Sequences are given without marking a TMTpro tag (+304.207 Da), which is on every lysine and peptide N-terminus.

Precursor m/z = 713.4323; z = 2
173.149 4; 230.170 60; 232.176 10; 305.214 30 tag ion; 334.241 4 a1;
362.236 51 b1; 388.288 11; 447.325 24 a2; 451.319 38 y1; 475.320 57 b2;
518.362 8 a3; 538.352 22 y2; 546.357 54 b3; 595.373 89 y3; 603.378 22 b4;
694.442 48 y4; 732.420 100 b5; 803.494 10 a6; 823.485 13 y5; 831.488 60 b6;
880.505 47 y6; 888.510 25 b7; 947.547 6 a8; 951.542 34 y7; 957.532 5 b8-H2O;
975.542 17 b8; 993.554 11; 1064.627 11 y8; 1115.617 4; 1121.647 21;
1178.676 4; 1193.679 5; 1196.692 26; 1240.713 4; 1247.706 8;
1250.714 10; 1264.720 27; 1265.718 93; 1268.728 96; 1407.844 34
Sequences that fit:
* GLAGEVGSK 0.99
Chemical formula: C50[13C]14H110N12[15N]4O19 | Precursor mass error: +1.1 ppm | Backbone bonds with an ion: 8 of 8 | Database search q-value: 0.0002 | Observed mass: 1424.850 Da | Residues whose order the peaks leave open: none

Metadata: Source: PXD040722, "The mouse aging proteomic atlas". Organism of origin: Mus musculus. Experimental condition: strain: C57BL/6J; genotype: wild type; mixed in run: ages 6, 15, 24 and 30 months. Enzymatic digestion was performed using trypsin. The data come from Orbitrap Fusion Lumos.